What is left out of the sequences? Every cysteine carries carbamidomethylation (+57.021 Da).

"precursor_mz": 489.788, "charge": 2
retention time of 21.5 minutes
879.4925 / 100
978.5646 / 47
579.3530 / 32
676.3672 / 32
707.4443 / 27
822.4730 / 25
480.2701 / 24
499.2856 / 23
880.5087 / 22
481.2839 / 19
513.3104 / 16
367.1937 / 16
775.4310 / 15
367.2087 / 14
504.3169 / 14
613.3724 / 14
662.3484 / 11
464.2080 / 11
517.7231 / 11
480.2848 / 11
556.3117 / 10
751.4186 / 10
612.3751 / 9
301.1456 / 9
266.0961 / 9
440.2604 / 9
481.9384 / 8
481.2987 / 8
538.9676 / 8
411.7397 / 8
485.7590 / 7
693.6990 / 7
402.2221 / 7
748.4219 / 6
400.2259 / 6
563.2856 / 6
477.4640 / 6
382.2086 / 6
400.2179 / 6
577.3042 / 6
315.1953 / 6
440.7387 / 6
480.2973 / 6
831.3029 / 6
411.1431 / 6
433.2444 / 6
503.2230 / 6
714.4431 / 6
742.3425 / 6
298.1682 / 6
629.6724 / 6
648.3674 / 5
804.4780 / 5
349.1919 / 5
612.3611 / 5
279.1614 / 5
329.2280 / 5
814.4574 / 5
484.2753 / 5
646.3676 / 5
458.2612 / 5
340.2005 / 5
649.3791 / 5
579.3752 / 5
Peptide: VGDKVLYGK 0.99
Modifications: none
Matched intensity: 48%
From protein: Co-chaperonin GroES (groES, A0A3M7L5Y8)
Location: 58-66
Organism: Chryseobacterium nematophagum
Neutral mass: 977.561 Da
Stretches of unproven order: G8-K9
Interpreted peaks: y3+ = 367.1937, b4-H2O+ = 382.2086, b4+ = 400.2179, y7++ = 411.7397, int(VLYG) = 433.2444, y4+ = 480.2848, b5-H2O+ = 481.2839, b5+ = 499.2856, int(KVLY) = 504.3169, y5+ = 579.3530, b6+ = 612.3751, y6+ = 707.4443, b7+ = 775.4310, b8-H2O+ = 814.4574, y7+ = 822.4730, y8+ = 879.4925, p+ = 978.5646

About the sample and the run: Organism of origin: Chryseobacterium nematophagum. The sample: material: culture supernatant (secreted proteins); genotype: wild type; time: overnight culture; extract: TCA precipitation. Peptides were produced with trypsin as the protease. MS/MS acquired on timsTOF HT.